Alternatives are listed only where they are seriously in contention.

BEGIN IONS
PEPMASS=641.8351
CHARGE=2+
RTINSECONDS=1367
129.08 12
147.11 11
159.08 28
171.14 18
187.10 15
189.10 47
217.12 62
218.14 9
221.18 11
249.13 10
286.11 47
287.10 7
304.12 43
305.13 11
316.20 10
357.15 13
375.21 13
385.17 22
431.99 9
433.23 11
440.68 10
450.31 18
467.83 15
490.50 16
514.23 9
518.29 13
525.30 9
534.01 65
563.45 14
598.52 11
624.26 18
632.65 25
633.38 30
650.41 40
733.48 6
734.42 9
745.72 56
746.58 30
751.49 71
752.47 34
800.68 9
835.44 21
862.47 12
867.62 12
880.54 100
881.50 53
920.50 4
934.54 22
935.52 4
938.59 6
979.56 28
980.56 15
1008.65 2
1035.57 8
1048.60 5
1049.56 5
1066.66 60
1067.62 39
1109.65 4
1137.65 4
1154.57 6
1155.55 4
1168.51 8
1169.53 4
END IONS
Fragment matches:
- y1, 147.11
- y3, 450.31
- y4, 563.45
- y5, 650.41
- y6, 751.49
- y7, 880.54
- y8, 979.56
- y8++, 490.50
- y9, 1066.66
- y9++, 534.01
- y10++, 598.52
- b2, 217.12
- b3, 304.12
- y1-H2O, 129.08
- y3-NH3, 433.23
- y6-H2O, 733.48
- y6-NH3, 734.42
- y7-H2O, 862.47
- y9-H2O, 1048.60
- y9-NH3, 1049.56
- b3-H2O, 286.11
- b4-H2O, 385.17
- b5-H2O, 514.23
- a2, 189.10
- a4, 375.21
- y6 M+1, 752.47
- y7 M+1, 881.50
- y9 M+1, 1067.62
Peptide candidates:
1. SESVETSLFRK [99%]
Modified residues: none
Molecular formula: C55H91N15O20
Precursor error: -0.6 ppm
Backbone bonds with an ion: 9 of 10
From protein: Signal-induced proliferation-associated 1-like protein 2 (Sipa1l2, Q80TE4)
Position in protein: 285-295
Organism: Mus musculus
Precursor neutral mass: 1281.656 Da
Order taken from the database: F9-R10

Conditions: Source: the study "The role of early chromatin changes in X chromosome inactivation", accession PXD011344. The sample material stems from Mus musculus. Recorded for this sample: strain: TX1072 female embryonic stem cell line or derived clone; material: embryonic stem cell nuclear extract; extract: anti-FLAG immunoprecipitation, on-bead digest. Digestion enzyme: trypsin. Instrument used: Orbitrap Fusion. Fragmentation used: HCD. Fragment m/z values are accurate only to about 0.5.